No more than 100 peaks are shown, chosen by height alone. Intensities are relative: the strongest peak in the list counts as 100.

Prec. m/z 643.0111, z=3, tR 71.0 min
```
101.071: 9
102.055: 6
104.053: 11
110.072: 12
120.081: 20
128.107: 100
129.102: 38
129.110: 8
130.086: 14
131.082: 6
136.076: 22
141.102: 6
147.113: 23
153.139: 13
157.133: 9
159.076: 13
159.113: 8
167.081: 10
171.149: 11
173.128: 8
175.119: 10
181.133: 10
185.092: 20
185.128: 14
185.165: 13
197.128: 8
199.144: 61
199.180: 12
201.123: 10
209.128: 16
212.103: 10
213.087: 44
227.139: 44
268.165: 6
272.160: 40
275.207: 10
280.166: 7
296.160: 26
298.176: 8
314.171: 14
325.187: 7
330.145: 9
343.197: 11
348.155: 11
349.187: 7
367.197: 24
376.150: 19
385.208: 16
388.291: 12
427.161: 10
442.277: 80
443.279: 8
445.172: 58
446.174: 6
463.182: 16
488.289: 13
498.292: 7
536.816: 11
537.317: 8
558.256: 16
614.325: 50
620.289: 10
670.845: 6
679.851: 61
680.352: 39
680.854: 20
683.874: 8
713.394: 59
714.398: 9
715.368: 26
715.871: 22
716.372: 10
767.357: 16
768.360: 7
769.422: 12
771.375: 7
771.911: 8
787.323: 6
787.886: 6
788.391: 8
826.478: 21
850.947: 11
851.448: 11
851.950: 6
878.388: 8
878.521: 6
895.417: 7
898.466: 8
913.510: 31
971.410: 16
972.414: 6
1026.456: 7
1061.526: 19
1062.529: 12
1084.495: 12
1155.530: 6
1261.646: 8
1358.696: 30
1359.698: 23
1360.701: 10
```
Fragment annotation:
102.055,E immonium
110.072,H immonium
128.107,a1
129.102,y1-H2O
129.110,a1 13C
130.086,y1-NH3
136.076,Y immonium
147.113,y1
199.144,a2
209.128,b2-H2O
227.139,b2
272.160,int. SAL
275.207,y2
280.166,int. PSI-H2O
296.160,b3-H2O
298.176,int. PSI
314.171,b3
343.197,int. ASAL
367.197,b4-H2O
385.208,b4
388.291,y3
498.292,b5
670.845,y11-H2O 2+
679.851,y11 2+
680.352,y11 2+ 13C
680.854,y11 2+ 13C2
715.368,y12 2+
715.871,y12 2+ 13C
716.372,y12 2+ 13C2
769.422,y6
771.911,y13 2+
850.947,y15 2+
851.448,y15 2+ 13C
851.950,y15 2+ 13C2
898.466,y7
1061.526,y8
1062.529,y8 13C
1261.646,y10
1358.696,y11
1359.698,y11 13C
1360.701,y11 13C2
Sequence: (ac)-LASALAPSIYEHEDIKK
Assignment confidence: secure
Elemental formula: C87H139N21O28 | Calculated mass: 1926.0098 Da | Precursor mass error: +0.8 ppm | Matched intensity: 50% | Cleavages seen: 12 of 16 | Protein match: DNA replication licensing factor MCM4 (MCM4, P33991) | Order taken from the database: L1-A2, S8-I9, H12-D14

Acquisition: The sample under study is from Homo sapiens. Experimental condition: strain: SH-SY5Y; material: cells; genotype: tetracycline-inducible TrkA expression, induced; treatment: NGF, unstimulated control (SILAC mix); method: Q Exactive, triple SILAC labelling; extract: whole proteome, fractionated; silac time points: 0, 24, 48 h; fraction: F3. Protease used: trypsin. Fragmentation: HCD.